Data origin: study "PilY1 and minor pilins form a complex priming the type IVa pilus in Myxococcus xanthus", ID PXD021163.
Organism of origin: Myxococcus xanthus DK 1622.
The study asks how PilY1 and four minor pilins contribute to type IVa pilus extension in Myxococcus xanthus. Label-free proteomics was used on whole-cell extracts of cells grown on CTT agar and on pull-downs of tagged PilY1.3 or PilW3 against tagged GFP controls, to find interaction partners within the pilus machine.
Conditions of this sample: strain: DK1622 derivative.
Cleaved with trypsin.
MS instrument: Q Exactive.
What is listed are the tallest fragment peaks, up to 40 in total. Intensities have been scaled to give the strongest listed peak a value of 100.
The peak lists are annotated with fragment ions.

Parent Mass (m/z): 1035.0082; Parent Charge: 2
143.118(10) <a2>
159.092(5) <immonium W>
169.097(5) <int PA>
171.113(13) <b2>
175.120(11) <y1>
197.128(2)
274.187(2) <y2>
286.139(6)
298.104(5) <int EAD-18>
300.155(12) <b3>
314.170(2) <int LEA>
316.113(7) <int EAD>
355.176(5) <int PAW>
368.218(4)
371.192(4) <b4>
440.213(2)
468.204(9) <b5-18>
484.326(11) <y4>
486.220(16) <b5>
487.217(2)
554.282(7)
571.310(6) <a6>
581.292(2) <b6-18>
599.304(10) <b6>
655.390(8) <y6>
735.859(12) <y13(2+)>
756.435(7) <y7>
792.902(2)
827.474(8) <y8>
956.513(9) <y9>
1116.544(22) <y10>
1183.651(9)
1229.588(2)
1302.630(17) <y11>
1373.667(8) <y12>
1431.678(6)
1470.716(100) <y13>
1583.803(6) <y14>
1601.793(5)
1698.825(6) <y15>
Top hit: GLEADLPAWC[+57.0215]EATGNPLVR, probability 0.99
Elemental formula: C90H141N25O29S | Precursor mass error: -1.4 ppm | Explained intensity: 88% | Bond coverage: 15 of 18 | Source protein: UPF0033 domain-containing protein (MXAN_3207, Q1D7G5) | Protein positions: 42-60 | Observed mass: 2068.002 Da